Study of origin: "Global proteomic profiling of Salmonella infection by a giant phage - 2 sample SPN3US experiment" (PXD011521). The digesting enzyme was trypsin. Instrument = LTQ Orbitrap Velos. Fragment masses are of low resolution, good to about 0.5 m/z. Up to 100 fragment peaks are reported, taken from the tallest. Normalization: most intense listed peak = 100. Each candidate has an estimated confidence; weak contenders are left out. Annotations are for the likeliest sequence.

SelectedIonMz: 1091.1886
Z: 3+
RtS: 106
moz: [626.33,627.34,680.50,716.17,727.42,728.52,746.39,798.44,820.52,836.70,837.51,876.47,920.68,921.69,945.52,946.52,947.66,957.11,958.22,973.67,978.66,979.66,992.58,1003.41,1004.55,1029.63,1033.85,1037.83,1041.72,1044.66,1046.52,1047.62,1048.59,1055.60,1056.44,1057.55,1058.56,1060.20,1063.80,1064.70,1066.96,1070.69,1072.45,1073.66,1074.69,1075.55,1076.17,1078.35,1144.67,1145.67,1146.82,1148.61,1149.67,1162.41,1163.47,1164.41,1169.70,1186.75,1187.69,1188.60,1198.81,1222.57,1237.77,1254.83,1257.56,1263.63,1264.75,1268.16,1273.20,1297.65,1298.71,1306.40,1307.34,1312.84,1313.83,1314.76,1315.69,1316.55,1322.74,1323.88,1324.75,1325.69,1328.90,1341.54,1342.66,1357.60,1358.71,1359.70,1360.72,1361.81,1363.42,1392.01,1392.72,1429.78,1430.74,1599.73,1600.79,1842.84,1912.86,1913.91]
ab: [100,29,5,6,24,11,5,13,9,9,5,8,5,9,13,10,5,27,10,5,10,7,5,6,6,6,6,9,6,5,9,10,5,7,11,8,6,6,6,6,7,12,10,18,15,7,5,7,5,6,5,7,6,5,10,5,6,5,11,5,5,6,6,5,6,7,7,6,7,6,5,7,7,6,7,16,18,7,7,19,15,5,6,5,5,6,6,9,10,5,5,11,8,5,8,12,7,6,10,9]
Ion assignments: 626.33: y5; 727.42: y6; 798.44: y7; 945.52: y8; 1163.47: y9; 1359.70: y11; 1430.74: y12; 836.70: y14++; 1842.84: y16; 1263.63: y22++; 746.39: b7; 1003.41: b9; 1187.69: b11; 1315.69: b12; 1429.78: b13; 1599.73: b15; 921.69: b17++; 1912.86: b18; 957.11: b18++; 1237.77: b22++; 1273.20: b23++; 1323.88: b24++; 1145.67: y9-H2O; 1056.44: b10-H2O; 1297.65: b12-H2O; 1314.76: b24-H2O++; 627.34: y5 iso1; 728.52: y6 iso1; 1164.41: y9 iso1; 1188.60: b11 iso1; 1298.71: b12-H2O iso1; 1316.55: b12 iso1; 1600.79: b15 iso1; 1913.91: b18 iso1
Top candidate: EATESEVEQALQNAVNQAPVW(+31.99)FATPPQER
Est. probability: 90%
Runners-up: none
PTMs: dioxidation on W21 | Molecular formula: C141H215N39O51 | Matched intensity: 49% | Cleavages seen: 13 of 28 | Observed mass: 3270.544 Da | Order not shown by the fragments: E1-V7, E8-Q9, A10-L11, A14-V15, N16-Q17, P19-V20, P25-R29